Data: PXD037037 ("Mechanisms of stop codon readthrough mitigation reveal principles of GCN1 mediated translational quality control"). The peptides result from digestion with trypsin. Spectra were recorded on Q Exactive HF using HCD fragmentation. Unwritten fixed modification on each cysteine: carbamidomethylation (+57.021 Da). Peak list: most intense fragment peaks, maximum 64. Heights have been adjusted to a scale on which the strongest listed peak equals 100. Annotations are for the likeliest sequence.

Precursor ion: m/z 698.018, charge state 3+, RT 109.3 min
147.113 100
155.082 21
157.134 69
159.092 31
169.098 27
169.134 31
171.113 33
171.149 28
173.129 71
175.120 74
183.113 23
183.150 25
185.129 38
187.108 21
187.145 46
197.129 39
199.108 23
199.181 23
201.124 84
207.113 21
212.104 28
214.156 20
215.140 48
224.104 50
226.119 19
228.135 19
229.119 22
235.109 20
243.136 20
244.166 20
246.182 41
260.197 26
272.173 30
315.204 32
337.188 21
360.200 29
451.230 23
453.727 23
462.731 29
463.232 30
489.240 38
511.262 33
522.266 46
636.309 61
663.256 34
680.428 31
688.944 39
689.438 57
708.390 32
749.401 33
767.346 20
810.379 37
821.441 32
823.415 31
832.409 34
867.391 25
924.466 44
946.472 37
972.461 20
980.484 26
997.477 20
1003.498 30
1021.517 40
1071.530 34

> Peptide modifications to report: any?
Yes, this peptide has deamidation on N12.

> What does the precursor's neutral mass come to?
In daltons, 2091.032, from (m/z − 1.00728) × 3.

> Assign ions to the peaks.
y1: 147.113
a2: 173.129
b2-H2O: 183.113
b2: 201.124
y2: 246.182
b8-H2O(2+): 453.727
b8(2+): 462.731
b8(2+)+i: 463.232
y9(2+): 511.262
y6: 708.390
y7: 823.415
y14(2+): 832.409
b15(2+): 867.391
b8: 924.466
y16(2+): 946.472
y9-H2O: 1003.498
y9: 1021.517
b9: 1071.530

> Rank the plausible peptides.
VTIDDRHSFPTN[Deamidated]SFDIVK - very likely, 95%

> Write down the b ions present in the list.
b2, b8, b9 and b15.

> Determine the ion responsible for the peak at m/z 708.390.
At m/z 708.390 the ion is y6, which denotes the last 6 residues (SFDIVK), charge 1+.

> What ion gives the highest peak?
The peak at m/z 147.113 is assigned to y1, which represents the last residue (K), charge 1+.

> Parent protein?
Translocon-associated protein subunit beta (trap-2, Q22169, Caenorhabditis elegans), residues 61 to 78.